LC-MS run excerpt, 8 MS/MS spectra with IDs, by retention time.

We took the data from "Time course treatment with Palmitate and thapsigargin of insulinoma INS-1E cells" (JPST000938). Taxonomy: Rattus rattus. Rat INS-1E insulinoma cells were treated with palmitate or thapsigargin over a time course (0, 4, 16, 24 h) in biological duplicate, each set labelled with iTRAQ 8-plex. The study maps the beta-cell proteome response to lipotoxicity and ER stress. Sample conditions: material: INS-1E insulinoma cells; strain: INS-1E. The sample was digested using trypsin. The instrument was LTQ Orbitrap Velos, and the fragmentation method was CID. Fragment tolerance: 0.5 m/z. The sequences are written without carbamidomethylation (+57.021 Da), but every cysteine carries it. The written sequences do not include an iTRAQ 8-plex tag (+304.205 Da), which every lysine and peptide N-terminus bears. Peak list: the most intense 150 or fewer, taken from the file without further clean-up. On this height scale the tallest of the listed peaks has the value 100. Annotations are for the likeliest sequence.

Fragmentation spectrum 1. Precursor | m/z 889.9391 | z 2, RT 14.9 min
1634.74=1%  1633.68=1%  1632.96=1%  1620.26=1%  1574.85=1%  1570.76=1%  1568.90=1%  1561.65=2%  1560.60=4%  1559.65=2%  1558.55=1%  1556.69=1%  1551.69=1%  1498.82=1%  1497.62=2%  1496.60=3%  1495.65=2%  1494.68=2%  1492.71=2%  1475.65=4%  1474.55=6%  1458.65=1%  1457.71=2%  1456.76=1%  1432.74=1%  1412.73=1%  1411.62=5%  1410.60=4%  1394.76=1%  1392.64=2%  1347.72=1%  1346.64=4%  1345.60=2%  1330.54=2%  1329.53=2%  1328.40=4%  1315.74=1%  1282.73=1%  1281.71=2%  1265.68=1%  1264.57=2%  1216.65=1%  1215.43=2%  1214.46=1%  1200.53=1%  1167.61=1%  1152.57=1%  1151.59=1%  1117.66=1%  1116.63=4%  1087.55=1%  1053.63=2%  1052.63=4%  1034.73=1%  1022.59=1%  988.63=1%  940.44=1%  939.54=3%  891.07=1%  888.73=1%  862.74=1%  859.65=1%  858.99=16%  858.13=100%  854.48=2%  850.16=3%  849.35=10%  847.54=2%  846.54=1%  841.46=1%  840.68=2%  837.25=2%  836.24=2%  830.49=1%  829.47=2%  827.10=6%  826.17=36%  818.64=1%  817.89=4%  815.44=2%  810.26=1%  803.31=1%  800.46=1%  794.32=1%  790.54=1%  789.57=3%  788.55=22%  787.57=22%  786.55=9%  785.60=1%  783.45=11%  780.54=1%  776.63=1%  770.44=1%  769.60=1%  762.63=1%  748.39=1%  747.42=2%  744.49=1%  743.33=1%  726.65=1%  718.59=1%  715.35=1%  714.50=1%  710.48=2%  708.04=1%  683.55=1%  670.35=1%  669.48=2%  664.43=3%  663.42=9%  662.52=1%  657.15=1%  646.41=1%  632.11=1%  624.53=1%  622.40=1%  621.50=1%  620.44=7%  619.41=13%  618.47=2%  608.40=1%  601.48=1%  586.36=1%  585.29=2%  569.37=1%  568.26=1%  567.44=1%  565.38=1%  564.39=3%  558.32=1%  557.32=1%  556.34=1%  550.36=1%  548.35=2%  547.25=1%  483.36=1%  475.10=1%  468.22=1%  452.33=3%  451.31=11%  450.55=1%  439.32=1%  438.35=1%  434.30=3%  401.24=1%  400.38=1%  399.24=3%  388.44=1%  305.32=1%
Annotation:
  451.31 y1 +K
  564.39 y2 +I
  1116.63 y6
  1345.60 y8 +ND
  663.42 b3 +END
  939.54 b5 +M[+15.9949]E
  452.33 y1 isotope
  565.38 y2 isotope
  664.43 b3 isotope
  940.44 b5 isotope
  1117.66 y6 isotope
Top hit: ENDM[+15.9949]EM[+15.9949]EIK
P(correct): 0.90

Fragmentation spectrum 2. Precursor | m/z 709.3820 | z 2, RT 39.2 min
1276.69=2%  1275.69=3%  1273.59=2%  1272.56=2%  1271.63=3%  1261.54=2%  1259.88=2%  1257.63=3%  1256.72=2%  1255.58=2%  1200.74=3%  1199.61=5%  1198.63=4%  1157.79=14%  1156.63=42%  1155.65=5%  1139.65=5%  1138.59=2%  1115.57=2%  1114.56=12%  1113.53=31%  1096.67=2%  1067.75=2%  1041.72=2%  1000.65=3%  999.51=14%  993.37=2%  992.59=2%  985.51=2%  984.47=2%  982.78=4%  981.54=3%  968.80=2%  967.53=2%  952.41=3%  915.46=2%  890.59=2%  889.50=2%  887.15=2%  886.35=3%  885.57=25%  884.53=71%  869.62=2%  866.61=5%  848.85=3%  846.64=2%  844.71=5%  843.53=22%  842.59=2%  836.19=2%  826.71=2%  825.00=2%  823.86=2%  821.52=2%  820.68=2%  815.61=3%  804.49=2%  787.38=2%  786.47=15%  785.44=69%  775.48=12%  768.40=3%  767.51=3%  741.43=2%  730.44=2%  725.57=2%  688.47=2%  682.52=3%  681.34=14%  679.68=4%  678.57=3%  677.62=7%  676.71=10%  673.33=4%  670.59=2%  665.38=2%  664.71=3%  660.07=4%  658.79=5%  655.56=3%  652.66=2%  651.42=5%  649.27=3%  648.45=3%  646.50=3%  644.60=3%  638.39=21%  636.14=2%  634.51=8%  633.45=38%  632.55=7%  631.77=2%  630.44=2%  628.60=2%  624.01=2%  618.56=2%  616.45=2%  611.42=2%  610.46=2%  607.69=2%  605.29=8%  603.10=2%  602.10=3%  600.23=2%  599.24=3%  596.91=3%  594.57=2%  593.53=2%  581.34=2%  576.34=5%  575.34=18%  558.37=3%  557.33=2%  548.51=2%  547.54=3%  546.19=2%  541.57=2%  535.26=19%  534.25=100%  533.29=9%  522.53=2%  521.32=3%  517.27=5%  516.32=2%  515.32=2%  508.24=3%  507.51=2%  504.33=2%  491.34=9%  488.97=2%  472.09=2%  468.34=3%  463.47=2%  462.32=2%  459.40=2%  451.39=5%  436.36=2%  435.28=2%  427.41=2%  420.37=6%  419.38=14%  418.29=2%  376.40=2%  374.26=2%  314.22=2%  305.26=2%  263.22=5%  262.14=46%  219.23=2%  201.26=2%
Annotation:
  262.14 y2 +SR
  575.34 y5 +PTD
  785.44 y7 +PL
  884.53 y8 +V
  999.51 y9 +D
  419.38 b1 +N
  534.25 b2 +D
  633.45 b3 +V
  730.44 b4 +P
  843.53 b5 +L
  1041.72 b7 +PT
  1156.63 b8 +D
  767.51 y7-18
  768.40 y7-17
  981.54 y9-18
  491.34 y9-18^2+
  517.27 b2-17
  616.45 b3-17
  1138.59 b8-18
  1139.65 b8-17
  535.26 b2 isotope
  576.34 y5 isotope
  634.51 b3 isotope
  786.47 y7 isotope
  844.71 b5 isotope
  885.57 y8 isotope
  1000.65 y9 isotope
  1157.79 b8 isotope
Top hit: NDVPLPTDSR
P(correct): 0.99

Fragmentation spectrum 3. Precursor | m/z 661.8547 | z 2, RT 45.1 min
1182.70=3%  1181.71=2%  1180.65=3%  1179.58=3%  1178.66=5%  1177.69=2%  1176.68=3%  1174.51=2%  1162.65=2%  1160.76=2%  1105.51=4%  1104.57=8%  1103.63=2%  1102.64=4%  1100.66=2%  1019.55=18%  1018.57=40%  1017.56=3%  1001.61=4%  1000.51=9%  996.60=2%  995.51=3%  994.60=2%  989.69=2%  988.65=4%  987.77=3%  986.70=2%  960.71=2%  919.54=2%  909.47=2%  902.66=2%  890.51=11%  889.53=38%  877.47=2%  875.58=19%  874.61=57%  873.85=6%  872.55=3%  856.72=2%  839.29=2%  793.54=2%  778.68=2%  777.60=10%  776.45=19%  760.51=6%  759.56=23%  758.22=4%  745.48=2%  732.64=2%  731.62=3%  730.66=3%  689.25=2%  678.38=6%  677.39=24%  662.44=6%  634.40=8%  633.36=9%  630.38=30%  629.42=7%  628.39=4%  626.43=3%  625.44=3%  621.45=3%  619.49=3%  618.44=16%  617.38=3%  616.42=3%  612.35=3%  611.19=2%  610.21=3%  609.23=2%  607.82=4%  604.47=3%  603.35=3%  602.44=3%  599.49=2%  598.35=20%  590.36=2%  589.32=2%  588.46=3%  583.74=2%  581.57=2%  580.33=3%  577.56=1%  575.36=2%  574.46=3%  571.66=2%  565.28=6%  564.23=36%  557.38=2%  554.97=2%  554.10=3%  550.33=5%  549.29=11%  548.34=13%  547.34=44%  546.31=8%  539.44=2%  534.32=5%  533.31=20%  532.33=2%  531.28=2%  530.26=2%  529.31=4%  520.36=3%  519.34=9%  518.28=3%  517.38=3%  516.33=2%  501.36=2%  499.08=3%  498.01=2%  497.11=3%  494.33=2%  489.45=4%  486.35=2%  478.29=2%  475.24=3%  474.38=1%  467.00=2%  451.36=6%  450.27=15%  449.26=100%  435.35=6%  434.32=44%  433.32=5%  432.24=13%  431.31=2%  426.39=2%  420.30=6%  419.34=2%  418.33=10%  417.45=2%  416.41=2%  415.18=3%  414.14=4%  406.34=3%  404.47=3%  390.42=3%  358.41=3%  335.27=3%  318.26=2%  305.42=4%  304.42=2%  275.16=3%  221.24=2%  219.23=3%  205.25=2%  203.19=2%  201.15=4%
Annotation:
  335.27 y2 +CR
  449.26 y3 +N
  564.23 y4 +D
  677.39 y5 +L
  776.45 y6 +V
  889.53 y7 +L
  434.32 b1 +E
  547.34 b2 +L
  759.56 b4 +VL
  874.61 b5 +D
  988.65 b6 +N
  432.24 y3-17
  546.31 y4-18
  529.31 b2-18
  628.39 b3-18
  406.34 a1
  519.34 a2
  618.44 a3
  433.32 y3-17 isotope
  435.35 b1 isotope
  450.27 y3 isotope
  530.26 b2-18 isotope
  548.34 b2 isotope
  565.28 y4 isotope
  678.38 y5 isotope
  760.51 b4 isotope
  777.60 y6 isotope
  875.58 b5 isotope
  890.51 y7 isotope
  989.69 b6 isotope
Top hit: ELVLDNCR
P(correct): 0.99

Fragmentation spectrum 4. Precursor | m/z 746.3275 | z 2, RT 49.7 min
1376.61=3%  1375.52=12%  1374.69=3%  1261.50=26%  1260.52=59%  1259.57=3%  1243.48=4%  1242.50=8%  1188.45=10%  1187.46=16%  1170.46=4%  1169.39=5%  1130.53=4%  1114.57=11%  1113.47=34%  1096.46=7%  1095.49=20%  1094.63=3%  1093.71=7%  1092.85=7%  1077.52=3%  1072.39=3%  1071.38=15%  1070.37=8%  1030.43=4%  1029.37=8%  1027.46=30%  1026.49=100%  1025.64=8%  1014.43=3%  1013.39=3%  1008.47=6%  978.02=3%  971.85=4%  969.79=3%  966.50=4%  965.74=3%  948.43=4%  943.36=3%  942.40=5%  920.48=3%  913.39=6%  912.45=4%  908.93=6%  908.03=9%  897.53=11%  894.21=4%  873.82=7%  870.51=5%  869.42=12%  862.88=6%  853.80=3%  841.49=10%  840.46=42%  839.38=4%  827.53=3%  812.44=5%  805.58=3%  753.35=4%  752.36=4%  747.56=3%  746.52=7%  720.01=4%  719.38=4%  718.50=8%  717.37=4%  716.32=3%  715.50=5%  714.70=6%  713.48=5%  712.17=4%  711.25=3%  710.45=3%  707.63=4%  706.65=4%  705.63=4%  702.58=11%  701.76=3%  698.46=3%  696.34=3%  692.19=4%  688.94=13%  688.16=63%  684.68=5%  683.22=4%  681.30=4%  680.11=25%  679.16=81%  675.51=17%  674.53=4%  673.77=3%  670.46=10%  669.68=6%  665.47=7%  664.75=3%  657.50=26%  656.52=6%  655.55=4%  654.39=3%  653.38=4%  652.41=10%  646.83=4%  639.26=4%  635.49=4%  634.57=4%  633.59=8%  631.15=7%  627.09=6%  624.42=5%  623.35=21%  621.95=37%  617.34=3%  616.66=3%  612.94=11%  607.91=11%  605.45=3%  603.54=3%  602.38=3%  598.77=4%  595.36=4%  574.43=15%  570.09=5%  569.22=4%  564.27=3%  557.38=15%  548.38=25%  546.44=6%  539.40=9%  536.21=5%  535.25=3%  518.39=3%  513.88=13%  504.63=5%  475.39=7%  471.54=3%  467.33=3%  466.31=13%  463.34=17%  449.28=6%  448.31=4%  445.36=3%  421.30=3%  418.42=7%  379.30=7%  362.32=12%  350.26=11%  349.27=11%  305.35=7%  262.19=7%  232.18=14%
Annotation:
  232.18 y2 +NV
  379.30 y3 +F
  466.31 y4 +S
  869.42 y8
  1029.37 y9 +C
  1130.53 y10 +T
  362.32 b1 +G
  463.34 b2 +T
  623.35 b3 +C
  840.46 b5 +GC
  897.53 b6 +G
  1026.49 b7 +E
  1113.47 b8 +S
  1260.52 b9 +F
  1374.69 b10 +N
  448.31 y4-18
  449.28 y4-17
  445.36 b2-18
  1008.47 b7-18
  1095.49 b8-18
  652.41 y6 or a4
  467.33 y4 isotope
  624.42 b3 isotope
  841.49 b5 isotope
  870.51 y8 isotope
  1027.46 b7 isotope
  1030.43 y9 isotope
  1096.46 b8-18 isotope
  1114.57 b8 isotope
  1261.50 b9 isotope
Top hit: GTCGCGESFNV
P(correct): 0.99

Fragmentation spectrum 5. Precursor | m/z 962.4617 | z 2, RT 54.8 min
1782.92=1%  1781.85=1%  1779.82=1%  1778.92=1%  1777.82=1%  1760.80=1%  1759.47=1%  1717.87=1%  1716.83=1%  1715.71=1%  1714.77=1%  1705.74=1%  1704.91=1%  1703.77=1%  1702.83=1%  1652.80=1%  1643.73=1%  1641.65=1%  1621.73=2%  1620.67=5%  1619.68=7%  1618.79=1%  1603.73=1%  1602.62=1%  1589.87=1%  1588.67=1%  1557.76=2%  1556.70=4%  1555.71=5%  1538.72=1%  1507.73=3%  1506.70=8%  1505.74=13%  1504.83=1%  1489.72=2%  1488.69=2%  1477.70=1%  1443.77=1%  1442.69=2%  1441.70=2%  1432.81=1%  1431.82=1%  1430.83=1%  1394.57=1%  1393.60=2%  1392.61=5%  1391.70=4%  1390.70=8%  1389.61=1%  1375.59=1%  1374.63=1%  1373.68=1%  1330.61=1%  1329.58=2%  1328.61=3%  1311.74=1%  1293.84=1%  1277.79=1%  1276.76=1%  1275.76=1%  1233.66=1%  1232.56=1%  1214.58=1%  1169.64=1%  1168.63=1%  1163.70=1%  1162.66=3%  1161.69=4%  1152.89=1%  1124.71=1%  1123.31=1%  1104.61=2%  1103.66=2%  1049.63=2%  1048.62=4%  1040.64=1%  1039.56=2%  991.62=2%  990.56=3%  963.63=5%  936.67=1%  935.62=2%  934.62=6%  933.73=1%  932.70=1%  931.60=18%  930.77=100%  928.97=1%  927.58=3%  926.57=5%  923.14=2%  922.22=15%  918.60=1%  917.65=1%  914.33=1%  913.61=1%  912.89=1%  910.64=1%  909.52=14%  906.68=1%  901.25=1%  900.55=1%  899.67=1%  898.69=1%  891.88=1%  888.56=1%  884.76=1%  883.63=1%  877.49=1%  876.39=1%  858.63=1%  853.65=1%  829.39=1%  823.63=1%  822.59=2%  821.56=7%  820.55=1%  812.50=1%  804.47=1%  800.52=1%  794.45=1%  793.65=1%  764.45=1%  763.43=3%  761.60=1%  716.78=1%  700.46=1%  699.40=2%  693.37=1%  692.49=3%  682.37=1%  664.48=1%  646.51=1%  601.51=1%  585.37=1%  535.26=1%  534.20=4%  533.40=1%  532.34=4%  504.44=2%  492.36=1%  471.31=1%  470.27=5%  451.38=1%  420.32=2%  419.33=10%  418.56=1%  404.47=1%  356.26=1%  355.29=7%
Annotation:
  534.20 y4
  763.43 y6 +ND
  990.56 y8 +NI
  1103.66 y9 +I
  1392.61 y11 +CE
  532.34 b2 +NL
  692.49 b3 +C
  821.56 b4 +E
  934.62 b5 +I
  1048.62 b6 +N
  1161.69 b7 +I
  1390.70 b9 +ND
  419.33 b1 or y3
  1505.74 y12 or b10
  533.40 b2 isotope
  535.26 y4 isotope
  693.37 b3 isotope
  764.45 y6 isotope
  822.59 b4 isotope
  935.62 b5 isotope
  991.62 y8 isotope
  1049.63 b6 isotope
  1104.61 y9 isotope
  1162.66 b7 isotope
  1391.70 b9 isotope
  1393.60 y11 isotope
Top hit: NLCEININDDM[+15.9949]PR
P(correct): 0.98

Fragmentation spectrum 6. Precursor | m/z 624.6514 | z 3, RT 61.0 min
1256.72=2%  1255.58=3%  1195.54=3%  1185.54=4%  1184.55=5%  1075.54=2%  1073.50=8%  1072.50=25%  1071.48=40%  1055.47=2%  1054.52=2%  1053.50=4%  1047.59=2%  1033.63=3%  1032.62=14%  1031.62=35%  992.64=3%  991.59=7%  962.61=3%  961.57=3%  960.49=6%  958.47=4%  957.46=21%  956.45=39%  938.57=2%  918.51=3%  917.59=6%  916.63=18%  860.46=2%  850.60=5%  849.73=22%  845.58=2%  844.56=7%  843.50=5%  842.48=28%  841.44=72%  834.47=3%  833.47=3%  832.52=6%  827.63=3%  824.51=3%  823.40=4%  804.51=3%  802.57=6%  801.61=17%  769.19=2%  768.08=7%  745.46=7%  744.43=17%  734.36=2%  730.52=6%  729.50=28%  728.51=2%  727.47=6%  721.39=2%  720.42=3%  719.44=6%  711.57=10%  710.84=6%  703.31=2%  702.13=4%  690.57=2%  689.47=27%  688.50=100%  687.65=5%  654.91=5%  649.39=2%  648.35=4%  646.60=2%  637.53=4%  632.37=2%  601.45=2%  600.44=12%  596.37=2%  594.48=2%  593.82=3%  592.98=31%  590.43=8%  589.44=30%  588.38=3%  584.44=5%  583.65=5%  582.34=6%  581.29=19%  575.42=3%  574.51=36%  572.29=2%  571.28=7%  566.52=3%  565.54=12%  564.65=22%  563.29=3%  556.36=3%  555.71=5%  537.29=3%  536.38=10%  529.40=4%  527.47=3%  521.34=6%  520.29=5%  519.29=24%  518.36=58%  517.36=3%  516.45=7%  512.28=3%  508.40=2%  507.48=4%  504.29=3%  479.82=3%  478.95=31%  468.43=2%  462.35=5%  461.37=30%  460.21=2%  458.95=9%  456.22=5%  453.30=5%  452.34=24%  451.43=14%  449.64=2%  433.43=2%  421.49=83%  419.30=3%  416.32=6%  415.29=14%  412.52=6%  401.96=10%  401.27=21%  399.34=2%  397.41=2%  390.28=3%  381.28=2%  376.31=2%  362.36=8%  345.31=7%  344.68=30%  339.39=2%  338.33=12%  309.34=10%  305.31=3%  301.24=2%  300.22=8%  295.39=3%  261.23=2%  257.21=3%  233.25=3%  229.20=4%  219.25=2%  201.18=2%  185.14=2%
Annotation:
  338.33 y2 +YR
  452.34 y3 +N
  581.29 y4 +E
  744.43 y5 +Y
  841.44 y6 +P
  421.49 y6^2+
  956.45 y7 +D
  478.95 y7^2+
  1071.48 y8 +D
  536.38 y8^2+
  1184.55 y9 +L
  592.98 y9^2+
  1255.58 y10 +A
  362.36 b1 +G
  461.37 b2 +V
  518.36 b3 +G
  309.34 b4^2+ +V
  688.50 b5 +A
  801.61 b6 +L
  401.27 b6^2+
  916.63 b7 +D
  458.95 b7^2+
  1031.62 b8 +D
  849.73 b13^2+
  563.29 y4-18
  823.40 y6-18
  600.44 b4-17
  589.44 a4
  453.30 y3 isotope
  462.35 b2 isotope
  519.29 b3 isotope
  582.34 y4 isotope
  601.45 b4-17 isotope
  689.47 b5 isotope
  745.46 y5 isotope
  802.57 b6 isotope
  842.48 y6 isotope
  917.59 b7 isotope
  957.46 y7 isotope
  1032.62 b8 isotope
  1072.50 y8 isotope
  1185.54 y9 isotope
  1256.72 y10 isotope
Top hit: GVGVALDDPYENYR
P(correct): 0.99

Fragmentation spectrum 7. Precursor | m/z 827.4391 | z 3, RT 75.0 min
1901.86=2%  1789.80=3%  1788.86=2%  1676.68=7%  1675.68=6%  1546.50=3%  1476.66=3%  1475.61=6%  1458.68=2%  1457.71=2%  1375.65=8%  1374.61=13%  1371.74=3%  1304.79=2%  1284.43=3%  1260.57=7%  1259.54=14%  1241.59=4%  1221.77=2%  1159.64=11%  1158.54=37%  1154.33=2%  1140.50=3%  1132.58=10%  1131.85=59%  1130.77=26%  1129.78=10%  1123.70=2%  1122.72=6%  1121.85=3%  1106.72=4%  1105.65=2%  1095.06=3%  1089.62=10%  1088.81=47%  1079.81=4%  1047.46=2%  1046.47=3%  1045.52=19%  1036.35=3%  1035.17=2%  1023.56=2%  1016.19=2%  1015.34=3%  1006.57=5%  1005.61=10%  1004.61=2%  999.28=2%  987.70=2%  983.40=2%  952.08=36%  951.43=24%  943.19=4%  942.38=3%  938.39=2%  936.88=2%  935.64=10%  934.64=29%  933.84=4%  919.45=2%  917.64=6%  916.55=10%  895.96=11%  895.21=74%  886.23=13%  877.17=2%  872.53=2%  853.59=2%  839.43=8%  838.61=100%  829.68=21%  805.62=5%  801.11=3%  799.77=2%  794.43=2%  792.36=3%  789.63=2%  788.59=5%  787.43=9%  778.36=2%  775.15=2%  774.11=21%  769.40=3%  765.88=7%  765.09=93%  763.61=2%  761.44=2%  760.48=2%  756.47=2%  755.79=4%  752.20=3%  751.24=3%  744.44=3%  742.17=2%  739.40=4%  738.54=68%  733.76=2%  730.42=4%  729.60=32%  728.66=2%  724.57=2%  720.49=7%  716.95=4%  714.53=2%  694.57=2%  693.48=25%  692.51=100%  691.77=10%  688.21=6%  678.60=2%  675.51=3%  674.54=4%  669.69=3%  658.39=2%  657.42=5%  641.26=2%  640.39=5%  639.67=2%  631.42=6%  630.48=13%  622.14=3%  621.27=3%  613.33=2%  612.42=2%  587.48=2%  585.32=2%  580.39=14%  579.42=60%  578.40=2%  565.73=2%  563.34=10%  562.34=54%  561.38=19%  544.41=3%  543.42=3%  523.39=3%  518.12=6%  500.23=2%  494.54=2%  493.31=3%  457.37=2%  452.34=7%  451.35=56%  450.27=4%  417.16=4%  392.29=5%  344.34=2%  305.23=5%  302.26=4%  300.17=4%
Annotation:
  451.35 y1 +K
  579.42 y2 +Q
  692.51 y3 +I
  805.62 y4 +I
  934.64 y5 +E
  1005.61 y6 +A
  1106.72 y7 +T
  1221.77 y8 +D
  392.29 b1 +S
  493.31 b2 +T
  640.39 b3 +F
  787.43 b4 +M[+15.9949]
  916.55 b5 +E
  1045.52 b6 +E
  1158.54 b7 +L
  1259.54 b8 +T
  630.48 b8^2+
  1374.61 b9 +D
  738.54 b10^2+ +T
  838.61 b12^2+ +AE
  1788.86 b13 +I
  895.21 b13^2+
  951.43 b14^2+ +I
  561.38 y2-18
  562.34 y2-17
  987.70 y6-18
  769.40 b4-18
  1241.59 b8-18
  1457.71 b10-18
  729.60 b10-18^2+
  765.09 b11-18^2+
  829.68 b12-18^2+
  886.23 b13-18^2+
  774.11 b11^2+ or y11-18^2+
  452.34 y1 isotope
  563.34 y2-17 isotope
  580.39 y2 isotope
  641.26 b3 isotope
  693.48 y3 isotope
  935.64 y5 isotope
  1046.47 b6 isotope
  1159.64 b7 isotope
  1260.57 b8 isotope
  1375.65 b9 isotope
  1458.68 b10-18 isotope
Top hit: STFM[+15.9949]EELTDTAEIIQK
P(correct): 0.99

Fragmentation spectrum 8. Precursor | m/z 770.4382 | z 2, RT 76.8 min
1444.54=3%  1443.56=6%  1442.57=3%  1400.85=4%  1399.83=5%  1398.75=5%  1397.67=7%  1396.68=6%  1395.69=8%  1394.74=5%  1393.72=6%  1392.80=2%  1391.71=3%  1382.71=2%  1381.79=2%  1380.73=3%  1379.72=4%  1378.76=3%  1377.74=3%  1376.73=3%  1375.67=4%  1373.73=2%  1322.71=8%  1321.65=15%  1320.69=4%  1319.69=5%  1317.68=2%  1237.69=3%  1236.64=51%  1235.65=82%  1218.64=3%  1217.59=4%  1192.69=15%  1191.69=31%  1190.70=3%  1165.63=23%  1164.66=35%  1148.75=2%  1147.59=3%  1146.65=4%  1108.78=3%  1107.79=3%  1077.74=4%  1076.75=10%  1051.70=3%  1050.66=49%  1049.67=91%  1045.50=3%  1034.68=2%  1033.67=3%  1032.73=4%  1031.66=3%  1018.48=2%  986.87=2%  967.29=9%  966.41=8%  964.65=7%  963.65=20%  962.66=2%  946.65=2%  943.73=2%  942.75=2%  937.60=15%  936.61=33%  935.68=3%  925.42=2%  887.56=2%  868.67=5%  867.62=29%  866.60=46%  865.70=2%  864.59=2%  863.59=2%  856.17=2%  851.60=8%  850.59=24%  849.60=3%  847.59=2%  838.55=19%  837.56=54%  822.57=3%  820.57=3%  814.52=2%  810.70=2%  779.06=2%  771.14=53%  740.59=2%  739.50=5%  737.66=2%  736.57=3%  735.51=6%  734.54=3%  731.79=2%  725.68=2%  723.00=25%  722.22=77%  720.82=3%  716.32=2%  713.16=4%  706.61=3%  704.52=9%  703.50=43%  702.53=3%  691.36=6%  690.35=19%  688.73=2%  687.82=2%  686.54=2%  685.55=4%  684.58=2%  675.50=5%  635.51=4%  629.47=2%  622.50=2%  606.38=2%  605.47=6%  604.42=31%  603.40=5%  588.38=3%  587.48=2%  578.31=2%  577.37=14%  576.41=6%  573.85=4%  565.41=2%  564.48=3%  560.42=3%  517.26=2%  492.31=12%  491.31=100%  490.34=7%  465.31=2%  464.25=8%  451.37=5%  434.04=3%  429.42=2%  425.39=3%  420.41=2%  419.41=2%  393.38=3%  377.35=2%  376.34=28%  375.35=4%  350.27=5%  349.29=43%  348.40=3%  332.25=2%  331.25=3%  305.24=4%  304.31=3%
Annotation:
  349.29 y3 +SSR
  464.25 y4 +D
  577.37 y5 +I
  690.35 y6 +I
  837.56 y7 +F
  936.61 y8 +V
  1049.67 y9 +L
  1164.66 y10 +D
  376.34 b1 +A
  491.31 b2 +D
  604.42 b3 +L
  703.50 b4 +V
  850.59 b5 +F
  963.65 b6 +I
  1076.75 b7 +I
  1191.69 b8 +D
  331.25 y3-18
  1031.66 y9-18
  1146.65 y10-18
  685.55 b4-18
  348.40 a1
  576.41 a3
  675.50 a4
  822.57 a5
  935.68 a6
  350.27 y3 isotope
  377.35 b1 isotope
  465.31 y4 isotope
  492.31 b2 isotope
  578.31 y5 isotope
  605.47 b3 isotope
  686.54 b4-18 isotope
  691.36 y6 isotope
  704.52 b4 isotope
  838.55 y7 isotope
  851.60 b5 isotope
  937.60 y8 isotope
  964.65 b6 isotope
  1050.66 y9 isotope
  1077.74 b7 isotope
  1165.63 y10 isotope
  1192.69 b8 isotope
Top hit: ADLVFIIDSSR
P(correct): 0.99